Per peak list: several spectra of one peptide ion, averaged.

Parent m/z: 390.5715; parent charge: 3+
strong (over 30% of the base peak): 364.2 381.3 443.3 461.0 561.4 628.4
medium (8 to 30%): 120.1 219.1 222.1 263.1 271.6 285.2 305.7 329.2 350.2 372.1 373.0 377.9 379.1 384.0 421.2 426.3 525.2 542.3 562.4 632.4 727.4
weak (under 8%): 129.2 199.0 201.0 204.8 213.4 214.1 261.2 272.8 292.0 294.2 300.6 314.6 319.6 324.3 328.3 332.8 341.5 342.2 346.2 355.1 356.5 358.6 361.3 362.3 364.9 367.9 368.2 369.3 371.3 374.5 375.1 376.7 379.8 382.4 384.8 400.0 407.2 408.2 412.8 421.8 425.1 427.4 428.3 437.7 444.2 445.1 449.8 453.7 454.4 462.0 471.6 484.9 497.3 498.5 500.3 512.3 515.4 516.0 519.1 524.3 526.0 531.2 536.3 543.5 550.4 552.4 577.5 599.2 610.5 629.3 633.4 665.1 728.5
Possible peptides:
1) KVSLSLVNGPR: 99%
PTMs: none
Molecular formula: C51H92N16O15
Calculated monoisotopic mass: 1168.6928 Da
Protein match: Fatty acid synthase subunit beta (fas1, Q9UUG0)
Protein positions: 361-371
Organism: Schizosaccharomyces pombe
Residues the ladder does not order: K1-L4, G9-R11
Annotation: {"222.1": "y4²⁺", "271.6": "y5²⁺", "305.7": "b6-H2O²⁺", "329.2": "y3", "364.2": "b7²⁺", "372.1": "y7²⁺", "421.2": "b8²⁺", "426.3": "y4-NH3", "427.4": "y4-NH3 isotope", "443.3": "y4", "444.2": "y4 isotope", "515.4": "b5", "542.3": "y5", "628.4": "b6", "629.3": "b6 isotope", "727.4": "b7", "728.5": "b7 isotope"}

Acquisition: Source species: Schizosaccharomyces pombe. Which fragmentation method? CID. Fragments were measured at unit resolution, so match them within 0.5 m/z.